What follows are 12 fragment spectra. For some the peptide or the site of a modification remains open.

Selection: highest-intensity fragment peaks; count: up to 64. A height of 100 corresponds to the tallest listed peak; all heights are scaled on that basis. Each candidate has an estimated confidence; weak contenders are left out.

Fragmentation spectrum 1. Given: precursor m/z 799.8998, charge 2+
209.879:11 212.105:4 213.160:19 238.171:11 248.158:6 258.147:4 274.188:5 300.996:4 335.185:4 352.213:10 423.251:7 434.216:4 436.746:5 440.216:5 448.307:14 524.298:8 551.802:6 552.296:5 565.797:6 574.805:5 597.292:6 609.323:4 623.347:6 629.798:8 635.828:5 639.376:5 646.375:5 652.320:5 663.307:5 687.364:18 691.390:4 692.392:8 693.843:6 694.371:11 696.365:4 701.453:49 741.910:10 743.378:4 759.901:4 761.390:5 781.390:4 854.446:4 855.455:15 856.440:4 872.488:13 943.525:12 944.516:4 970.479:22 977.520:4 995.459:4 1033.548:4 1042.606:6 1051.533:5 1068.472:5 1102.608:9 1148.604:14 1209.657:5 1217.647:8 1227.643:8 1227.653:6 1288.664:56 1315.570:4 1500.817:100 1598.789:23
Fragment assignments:
238.171 → y2 +SK[+4.0251]
352.213 → y3 +N
423.251 → y4 +A
524.298 → y5 +T
213.160 → b2 +IV
646.375 → b6
335.185 → y3-NH3
692.392 → y7-H3PO4
855.455 → y8-H3PO4
970.479 → y9-H3PO4
1102.608 → y10-H3PO4
551.802 → y10-H3PO4^2
609.323 → y11-H3PO4^2
1288.664 → y12-H3PO4
694.371 → y13-H3PO4^2
977.520 → b9-H3PO4
1598.789 → prec
434.216 → ADK[+4.0251]D internal
Potential peptides: {"IVADK[+4.0251]DYS[+79.9663]VTANSK[+4.0251]": "90%"}
PTMs: a SILAC label on K5, phosphorylation on S8 and a SILAC label on K14
Formula: C65H100[2H]8N17O27P
Precursor mass error: +0.6 ppm
Share of listed intensity explained: 35%
Organism: Homo sapiens

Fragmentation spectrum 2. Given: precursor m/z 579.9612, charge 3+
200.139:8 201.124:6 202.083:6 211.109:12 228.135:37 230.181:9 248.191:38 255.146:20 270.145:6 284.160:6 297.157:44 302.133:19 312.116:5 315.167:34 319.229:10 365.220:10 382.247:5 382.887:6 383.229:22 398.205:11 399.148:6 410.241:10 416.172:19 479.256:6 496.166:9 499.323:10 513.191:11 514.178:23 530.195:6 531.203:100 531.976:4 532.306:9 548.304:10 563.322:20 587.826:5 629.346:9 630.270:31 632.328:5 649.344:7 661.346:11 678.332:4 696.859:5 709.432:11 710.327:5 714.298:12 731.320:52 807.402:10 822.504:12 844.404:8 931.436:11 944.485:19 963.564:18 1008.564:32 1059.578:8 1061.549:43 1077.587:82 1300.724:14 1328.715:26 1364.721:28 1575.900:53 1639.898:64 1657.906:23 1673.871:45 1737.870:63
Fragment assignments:
248.191 → y2 +PK[+4.0251]
319.229 → y3 +A
563.322 → y5 +PM[+15.9949]
822.504 → b7
1008.564 → b9 +AD
710.327 → b12^2 +S[+79.9663]PM[+15.9949]
230.181 → y2-H2O
1077.587 → b10-H3PO4
587.826 → b11-H3PO4^2
661.346 → b12-H3PO4^2
696.859 → b13-H3PO4^2
1737.870 → prec
Potential peptides: {"R[+6.0201]R[+6.0201]PSALEADS[+79.9663]PM[+15.9949]APK[+4.0251]": "85%"}
PTMs: a heavy SILAC label on R1, a heavy SILAC label on R2, phosphorylation on S10, oxidation on M12 and a SILAC label on K15
Formula: C56[13C]12H113[2H]4N22O26PS
Precursor mass error: -0.2 ppm
Share of listed intensity explained: 23%
Organism: Homo sapiens

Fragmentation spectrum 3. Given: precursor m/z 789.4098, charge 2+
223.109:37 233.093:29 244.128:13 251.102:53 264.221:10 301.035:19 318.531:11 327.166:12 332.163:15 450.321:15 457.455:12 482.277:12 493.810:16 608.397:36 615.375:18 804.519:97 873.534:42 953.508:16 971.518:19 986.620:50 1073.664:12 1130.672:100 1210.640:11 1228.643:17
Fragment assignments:
264.221 → y2 +LK[+4.0251]
450.321 → y4 +SV
608.397 → y6 +SA
804.519 → y8 +PV
971.518 → y9 +S[+79.9663]
1228.643 → y12 +GSL
251.102 → b2 +YS
873.534 → y9-H3PO4
953.508 → y9-H2O
986.620 → y10-H3PO4
493.810 → y10-H3PO4^2
1073.664 → y11-H3PO4
1130.672 → y12-H3PO4
1210.640 → y12-H2O
615.375 → y13-H3PO4^2
233.093 → b2-H2O
332.163 → b3-H2O
223.109 → a2
244.128 → SVG internal
Potential peptides: {"YSVGSLS[+79.9663]PVSASVLK[+4.0251]": "99%"}
PTMs: phosphorylation on S7 and a SILAC label on K15
Formula: C67H109[2H]4N16O25P
Precursor mass error: -0.1 ppm
Share of listed intensity explained: 90%
Organism: Homo sapiens

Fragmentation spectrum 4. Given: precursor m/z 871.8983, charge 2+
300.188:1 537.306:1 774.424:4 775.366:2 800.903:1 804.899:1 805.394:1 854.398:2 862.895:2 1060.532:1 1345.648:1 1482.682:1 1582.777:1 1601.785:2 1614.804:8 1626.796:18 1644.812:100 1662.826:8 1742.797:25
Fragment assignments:
537.306 → y5
1060.532 → y10
300.188 → b2 +R[+6.0201]H
1345.648 → y13-H3PO4
1482.682 → y14-H3PO4
862.895 → prec-H2O^2
1742.797 → prec
Potential peptides: {"R[+6.0201]HS[+79.9663]SETFSSTPSATR[+6.0201]": "50%", "R[+6.0201]HSS[+79.9663]ETFSSTPSATR[+6.0201]": "30%"}

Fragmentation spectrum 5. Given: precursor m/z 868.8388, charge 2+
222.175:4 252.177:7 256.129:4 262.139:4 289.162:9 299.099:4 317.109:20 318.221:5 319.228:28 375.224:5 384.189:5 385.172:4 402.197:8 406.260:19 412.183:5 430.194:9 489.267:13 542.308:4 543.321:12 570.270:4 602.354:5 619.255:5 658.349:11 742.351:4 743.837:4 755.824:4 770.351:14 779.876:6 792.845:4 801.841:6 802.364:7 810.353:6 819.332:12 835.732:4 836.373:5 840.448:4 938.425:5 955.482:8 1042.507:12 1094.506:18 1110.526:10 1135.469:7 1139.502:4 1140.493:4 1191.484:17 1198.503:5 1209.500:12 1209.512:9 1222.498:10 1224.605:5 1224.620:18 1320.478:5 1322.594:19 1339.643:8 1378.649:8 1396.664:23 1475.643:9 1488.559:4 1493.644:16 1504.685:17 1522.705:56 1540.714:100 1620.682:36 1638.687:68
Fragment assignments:
222.175 → y2 +AK[+4.0251]
319.228 → y3 +P
406.260 → y4 +S
543.321 → y5 +H
658.349 → y6 +D
938.425 → y8 +S[+79.9663]I
1140.493 → y10 +SD
317.109 → b4
430.194 → b5 +I
840.448 → y8-H3PO4
955.482 → y9-H3PO4
1042.507 → y10-H3PO4
1209.512 → y11-H3PO4
1322.594 → y12-H3PO4
299.099 → b4-H2O
412.183 → b5-H2O
1320.478 → b13-H3PO4
1488.559 → b15-H3PO4
402.197 → a5
256.129 → SPA internal
Potential peptides: {"GSGDIS[+79.9663]SDS[+79.9663]IDHSPAK[+4.0251]": "90%", "GSGDISS[+79.9663]DS[+79.9663]IDHSPAK[+4.0251]": "5%"}
PTMs: phosphorylation on S6, phosphorylation on S9 and a SILAC label on K16
Formula: C63H99[2H]4N19O34P2
Precursor mass error: -0.6 ppm
Share of listed intensity explained: 25%
Organism: Homo sapiens

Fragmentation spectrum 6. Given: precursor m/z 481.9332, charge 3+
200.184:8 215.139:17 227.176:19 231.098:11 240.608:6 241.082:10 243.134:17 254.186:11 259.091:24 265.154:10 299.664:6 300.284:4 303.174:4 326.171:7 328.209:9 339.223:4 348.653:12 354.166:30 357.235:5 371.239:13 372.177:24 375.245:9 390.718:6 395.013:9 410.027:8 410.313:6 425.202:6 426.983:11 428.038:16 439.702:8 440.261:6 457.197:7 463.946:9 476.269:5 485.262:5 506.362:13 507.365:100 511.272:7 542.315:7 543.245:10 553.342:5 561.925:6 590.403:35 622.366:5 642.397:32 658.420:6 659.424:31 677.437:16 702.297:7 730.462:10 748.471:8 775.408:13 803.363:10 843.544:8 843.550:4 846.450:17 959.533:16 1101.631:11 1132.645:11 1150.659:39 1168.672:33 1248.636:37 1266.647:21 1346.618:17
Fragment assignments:
410.313 → y3 +PR[+6.0201]K[+4.0251]
507.365 → y4 +P
254.186 → y4^2
775.408 → y6 +ST[+79.9663]
846.450 → y7 +A
959.533 → y8 +L
227.176 → b2 +LL
485.262 → b4 +EE
590.403 → y5-H3PO4
677.437 → y6-H3PO4
339.223 → y6-H3PO4^2
748.471 → y7-H3PO4
354.166 → LEE-H2O internal
357.235 → PPR[+6.0201] internal
372.177 → LEE internal
Potential peptides: {"LLEELAST[+79.9663]PPR[+6.0201]K[+4.0251]": "95%", "LLEELAS[+79.9663]TPPR[+6.0201]K[+4.0251]": "5%"}
PTMs: phosphorylation on T8, a heavy SILAC label on R11 and a SILAC label on K12
Formula: C54[13C]6H101[2H]4N16O22P
Precursor mass error: -0.1 ppm
Share of listed intensity explained: 34%
Organism: Homo sapiens

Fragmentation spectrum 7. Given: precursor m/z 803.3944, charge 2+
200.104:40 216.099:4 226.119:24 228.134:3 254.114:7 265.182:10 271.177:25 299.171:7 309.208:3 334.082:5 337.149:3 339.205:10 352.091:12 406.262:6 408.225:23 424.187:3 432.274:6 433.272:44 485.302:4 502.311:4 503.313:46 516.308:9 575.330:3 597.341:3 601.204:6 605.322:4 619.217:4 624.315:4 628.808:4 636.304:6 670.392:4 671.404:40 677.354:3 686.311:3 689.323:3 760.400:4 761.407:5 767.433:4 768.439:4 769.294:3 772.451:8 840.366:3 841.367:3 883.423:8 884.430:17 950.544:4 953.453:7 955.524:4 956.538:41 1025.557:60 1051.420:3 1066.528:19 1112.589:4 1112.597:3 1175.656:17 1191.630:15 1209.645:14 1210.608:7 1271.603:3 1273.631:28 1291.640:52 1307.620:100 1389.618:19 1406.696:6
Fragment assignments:
309.208 → y3 +SAK[+4.0251]
406.262 → y4 +P
503.313 → y5 +P
671.404 → y7 +PA
772.451 → y8 +T
956.538 → y10 +PS
1307.620 → y13 +PSS[+79.9663]
1406.696 → y14 +V
200.104 → b3 +AGA
299.171 → b4 +V
485.302 → y5-H2O
1025.557 → y11-H3PO4
1112.589 → y12-H3PO4
1209.645 → y13-H3PO4
605.322 → y13-H3PO4^2
271.177 → a4
228.134 → GAV internal
334.082 → PSS[+79.9663]-H2O internal
352.091 → PSS[+79.9663] internal
Potential peptides: {"AGAVPSS[+79.9663]PSTPAPPSAK[+4.0251]": "90%", "AGAVPS[+79.9663]SPSTPAPPSAK[+4.0251]": "5%"}
PTMs: phosphorylation on S7 and a SILAC label on K17
Formula: C66H105[2H]4N18O26P
Precursor mass error: -0.4 ppm
Share of listed intensity explained: 51%
Organism: Homo sapiens

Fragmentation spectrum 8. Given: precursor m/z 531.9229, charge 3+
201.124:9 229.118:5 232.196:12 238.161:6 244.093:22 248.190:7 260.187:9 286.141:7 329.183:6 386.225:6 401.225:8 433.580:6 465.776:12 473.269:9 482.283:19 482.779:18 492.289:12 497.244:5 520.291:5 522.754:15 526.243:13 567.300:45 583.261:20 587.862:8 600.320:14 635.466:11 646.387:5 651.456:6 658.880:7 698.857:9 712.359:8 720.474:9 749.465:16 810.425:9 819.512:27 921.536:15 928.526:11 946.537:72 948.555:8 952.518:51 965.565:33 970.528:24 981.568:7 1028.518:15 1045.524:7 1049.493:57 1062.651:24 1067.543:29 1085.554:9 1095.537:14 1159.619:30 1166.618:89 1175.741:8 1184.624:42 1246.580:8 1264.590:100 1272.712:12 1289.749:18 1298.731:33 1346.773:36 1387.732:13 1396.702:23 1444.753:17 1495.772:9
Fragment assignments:
238.161 → y2 +GR[+6.0201]
401.225 → y3 +Y
232.196 → b2 +VK[+4.0251]
567.300 → y5-H3PO4
497.244 → y8-H3PO4^2
583.261 → y10-H3PO4^2
1264.590 → y11-H3PO4
1396.702 → y12-H3PO4
698.857 → y12-H3PO4^2
526.243 → prec-NH3^3
Potential peptides: {"VK[+4.0251]VDGPR[+6.0201]S[+79.9663]PS[+79.9663]YGR[+6.0201]": "99%"}
PTMs: a SILAC label on K2, a heavy SILAC label on R7, phosphorylation on S8, phosphorylation on S10 and a heavy SILAC label on R13
Formula: C49[13C]12H98[2H]4N20O25P2
Precursor mass error: +0.9 ppm
Share of listed intensity explained: 20%
Organism: Homo sapiens

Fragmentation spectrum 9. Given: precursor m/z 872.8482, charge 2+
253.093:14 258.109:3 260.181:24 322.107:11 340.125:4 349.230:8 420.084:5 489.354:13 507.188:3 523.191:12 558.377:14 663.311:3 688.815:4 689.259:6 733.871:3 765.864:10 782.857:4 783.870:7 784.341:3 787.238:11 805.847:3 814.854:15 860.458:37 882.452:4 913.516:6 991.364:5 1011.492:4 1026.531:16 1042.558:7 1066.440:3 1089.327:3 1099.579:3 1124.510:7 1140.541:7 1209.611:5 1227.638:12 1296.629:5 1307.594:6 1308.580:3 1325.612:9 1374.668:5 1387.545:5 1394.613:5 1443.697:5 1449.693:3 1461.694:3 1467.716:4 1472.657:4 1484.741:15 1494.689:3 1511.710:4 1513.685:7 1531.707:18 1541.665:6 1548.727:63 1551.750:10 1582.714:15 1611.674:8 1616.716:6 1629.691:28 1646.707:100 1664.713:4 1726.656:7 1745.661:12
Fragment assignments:
420.084 → y3 +M[+15.9949]SS[+79.9663]
260.181 → b2 +R[+6.0201]P
489.354 → b4 +PK[+4.0251]
882.452 → b7 +S[+79.9663]PE
1011.492 → b8 +E
1140.541 → b9 +E
1325.612 → b11 +GQ
663.311 → b11^2
1472.657 → b12 +M[+15.9949]
322.107 → y3-H3PO4
507.188 → y5-H3PO4
991.364 → y9-H3PO4
1387.545 → y12-H3PO4
558.377 → b5-H3PO4
913.516 → b8-H3PO4
1042.558 → b9-H3PO4
1099.579 → b10-H3PO4
1227.638 → b11-H3PO4
1307.594 → b11-H2O
1308.580 → b11-NH3
1374.668 → b12-H3PO4
1461.694 → b13-H3PO4
1541.665 → b13-H2O
Potential peptides: {"R[+6.0201]PPK[+4.0251]S[+79.9663]PEEEGQM[+15.9949]SS[+79.9663]": "70%", "R[+6.0201]PPK[+4.0251]S[+79.9663]PEEEGQM[+15.9949]S[+79.9663]S": "30%"}
Organism: Homo sapiens

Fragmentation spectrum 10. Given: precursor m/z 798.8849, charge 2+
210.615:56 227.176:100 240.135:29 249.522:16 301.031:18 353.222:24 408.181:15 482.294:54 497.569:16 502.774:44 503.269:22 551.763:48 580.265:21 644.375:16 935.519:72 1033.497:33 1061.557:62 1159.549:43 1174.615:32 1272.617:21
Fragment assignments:
482.294 → y4
1033.497 → y9
227.176 → b2 +LL
935.519 → y9-H3PO4
551.763 → y10-H3PO4^2
1159.549 → y11-H3PO4
580.265 → y11-H3PO4^2
1272.617 → y12-H3PO4
Potential peptides: {"LLLGS[+79.9663]PSSLS[+79.9663]PFSK[+4.0251]": "70%", "LLLGS[+79.9663]PSS[+79.9663]LSPFSK[+4.0251]": "10%"}
Organism: Homo sapiens

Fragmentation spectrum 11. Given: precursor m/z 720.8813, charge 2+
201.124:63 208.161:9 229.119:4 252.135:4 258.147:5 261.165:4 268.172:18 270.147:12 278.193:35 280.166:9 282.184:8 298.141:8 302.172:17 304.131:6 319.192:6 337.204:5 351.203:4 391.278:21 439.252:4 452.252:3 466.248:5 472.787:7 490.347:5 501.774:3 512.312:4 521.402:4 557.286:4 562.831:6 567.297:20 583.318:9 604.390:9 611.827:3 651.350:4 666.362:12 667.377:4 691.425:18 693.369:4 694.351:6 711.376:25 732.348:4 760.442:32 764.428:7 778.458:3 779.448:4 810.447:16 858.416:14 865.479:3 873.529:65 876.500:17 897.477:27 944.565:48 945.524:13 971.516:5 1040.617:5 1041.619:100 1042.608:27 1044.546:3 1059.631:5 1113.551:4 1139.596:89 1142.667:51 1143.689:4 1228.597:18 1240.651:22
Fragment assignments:
278.193 → y2 +PR[+6.0201]
391.278 → y3 +L
490.347 → y4 +V
604.390 → y5 +N
691.425 → y6 +S
858.416 → y7 +S[+79.9663]
971.516 → y8 +L
1139.596 → y10 +PA
1240.651 → y11 +T
201.124 → b2 +TV
302.172 → b3 +T
261.165 → y2-NH3
760.442 → y7-H3PO4
873.529 → y8-H3PO4
944.565 → y9-H3PO4
472.787 → y9-H3PO4^2
1041.619 → y10-H3PO4
1142.667 → y11-H3PO4
611.827 → y11-H2O^2
452.252 → b5-H2O
252.135 → TPA-H2O internal
270.147 → TPA internal
282.184 → PAL internal
Potential peptides: {"TVTPALS[+79.9663]SNVLPR[+6.0201]": "98%"}
PTMs: phosphorylation on S7 and a heavy SILAC label on R13
Formula: C53[13C]6H104N17O22P
Precursor mass error: -0.0 ppm
Share of listed intensity explained: 65%
Organism: Homo sapiens

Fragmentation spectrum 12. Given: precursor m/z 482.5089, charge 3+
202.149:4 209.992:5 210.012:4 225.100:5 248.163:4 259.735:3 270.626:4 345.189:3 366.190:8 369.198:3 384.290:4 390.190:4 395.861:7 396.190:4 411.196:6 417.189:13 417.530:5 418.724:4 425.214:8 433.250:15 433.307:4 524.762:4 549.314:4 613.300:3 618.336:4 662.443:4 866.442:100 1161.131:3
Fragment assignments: -
Potential peptides: none found

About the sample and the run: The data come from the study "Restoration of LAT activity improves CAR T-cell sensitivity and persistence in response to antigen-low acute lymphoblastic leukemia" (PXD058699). Source organism: Homo sapiens. The proteins underwent trypsin digestion. Spectrometer: Q Exactive HF-X. These are deconvoluted peaks, so an ion of higher charge, the precursor included, can appear at its 1+ m/z.